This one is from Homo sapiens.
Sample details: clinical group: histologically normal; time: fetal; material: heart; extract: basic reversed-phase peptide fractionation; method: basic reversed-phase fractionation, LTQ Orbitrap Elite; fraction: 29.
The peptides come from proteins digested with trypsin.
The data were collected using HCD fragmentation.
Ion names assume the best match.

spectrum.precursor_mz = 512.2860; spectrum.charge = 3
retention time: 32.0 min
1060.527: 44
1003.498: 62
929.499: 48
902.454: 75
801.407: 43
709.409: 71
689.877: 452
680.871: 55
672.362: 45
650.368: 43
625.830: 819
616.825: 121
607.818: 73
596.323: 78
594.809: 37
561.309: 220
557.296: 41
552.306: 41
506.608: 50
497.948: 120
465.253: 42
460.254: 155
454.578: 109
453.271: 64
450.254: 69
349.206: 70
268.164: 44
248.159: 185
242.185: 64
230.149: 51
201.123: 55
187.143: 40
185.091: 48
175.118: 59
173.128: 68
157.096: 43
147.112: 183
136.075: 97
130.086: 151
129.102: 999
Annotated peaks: y1 at 147.112; y2 at 248.159; y3 at 349.206; y4 at 450.254; y6 at 650.368; y8++ at 453.271; y10++ at 561.309; y11++ at 625.830; y12++ at 689.877; y12+++ at 460.254; b1 at 157.096; y1-NH3 at 130.086; y2-H2O at 230.149; y10-H2O++ at 552.306; y11-H2O++ at 616.825; y12-H2O++ at 680.871; b2-NH3 at 268.164; a1 at 129.102; precursor-NH3+++ at 506.608; internal SI-CO at 173.128; internal SI at 201.123
Top candidate: (carb)-LKETDRVSITTTK (0.99)
Formula: C64H115N19O24
Matched intensity: 77%
Taxon: Homo sapiens
Measured neutral mass: 1533.836 Da
Residues the ladder does not order: T4-D5, R6-V7, S8-I9